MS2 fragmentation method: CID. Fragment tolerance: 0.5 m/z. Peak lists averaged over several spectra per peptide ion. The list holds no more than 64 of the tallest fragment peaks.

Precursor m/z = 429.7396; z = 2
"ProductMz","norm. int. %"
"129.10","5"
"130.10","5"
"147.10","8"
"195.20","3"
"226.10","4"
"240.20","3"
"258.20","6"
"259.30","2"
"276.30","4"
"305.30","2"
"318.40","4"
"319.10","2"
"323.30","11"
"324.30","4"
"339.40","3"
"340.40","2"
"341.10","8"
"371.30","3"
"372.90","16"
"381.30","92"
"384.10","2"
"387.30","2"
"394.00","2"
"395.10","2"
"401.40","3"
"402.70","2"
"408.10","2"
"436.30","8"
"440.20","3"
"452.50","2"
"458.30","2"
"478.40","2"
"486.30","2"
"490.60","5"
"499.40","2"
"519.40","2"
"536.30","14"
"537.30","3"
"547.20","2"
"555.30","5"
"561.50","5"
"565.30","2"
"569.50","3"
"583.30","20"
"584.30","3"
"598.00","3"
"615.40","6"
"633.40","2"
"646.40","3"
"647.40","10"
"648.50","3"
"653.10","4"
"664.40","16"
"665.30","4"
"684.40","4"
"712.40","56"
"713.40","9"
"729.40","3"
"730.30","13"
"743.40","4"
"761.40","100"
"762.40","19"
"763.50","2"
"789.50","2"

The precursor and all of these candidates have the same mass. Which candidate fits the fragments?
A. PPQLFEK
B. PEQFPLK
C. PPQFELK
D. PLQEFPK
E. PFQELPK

Answer: A
Count of matched b and y ions: 11 for A, 4 for B, 8 for C, 8 for D and 7 for E.

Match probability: 99%
Ion assignments: y1 = 147.10, y2 = 276.30, y4 = 536.30, y5 = 664.40, y6 = 761.40, y6^2 = 381.30, b2 = 195.20, b3 = 323.30, b4 = 436.30, b5 = 583.30, b6 = 712.40, y1-H2O = 129.10, y1-NH3 = 130.10, y2-H2O = 258.20, y5-H2O = 646.40, y5-NH3 = 647.40, y6-H2O = 743.40, b5-H2O = 565.30, a5 = 555.30, a6 = 684.40, y4 M+1 = 537.30, b5 M+1 = 584.30, y5-NH3 M+1 = 648.50, y5 M+1 = 665.30, b6 M+1 = 713.40, y6 M+1 = 762.40